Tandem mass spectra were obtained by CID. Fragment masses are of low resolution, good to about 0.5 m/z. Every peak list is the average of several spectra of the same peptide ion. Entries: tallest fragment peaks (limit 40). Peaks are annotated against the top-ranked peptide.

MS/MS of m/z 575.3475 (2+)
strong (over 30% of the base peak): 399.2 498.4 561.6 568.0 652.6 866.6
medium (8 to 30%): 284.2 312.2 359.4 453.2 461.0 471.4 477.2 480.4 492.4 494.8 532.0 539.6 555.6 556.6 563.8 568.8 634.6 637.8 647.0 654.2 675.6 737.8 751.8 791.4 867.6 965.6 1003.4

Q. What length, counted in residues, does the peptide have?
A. A total of 11 residues.

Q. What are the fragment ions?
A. {"y3 +IVK": 359.4, "y5 +PV": 555.6, "y6 +P": 652.6, "y7 +V": 751.8, "y8 +D": 866.6, "y9 +V": 965.6, "y10^2+ +P": 532.0, "b3 +SPV": 284.2, "b4 +D": 399.2, "b5 +V": 498.4, "b8 +PPV": 791.4, "b5-H2O": 480.4, "y8 iso1": 867.6}

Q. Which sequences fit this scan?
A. SPVDVPPVIVK
Match probability: 99%

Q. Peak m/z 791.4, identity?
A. The signal at m/z 791.4 corresponds to b8, namely the first 8 residues (SPVDVPPV), charge 1+.

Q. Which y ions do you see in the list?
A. y3, y5, y6, y7, y8, y9 and y10.

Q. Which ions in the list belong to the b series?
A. b3, b4, b5 and b8.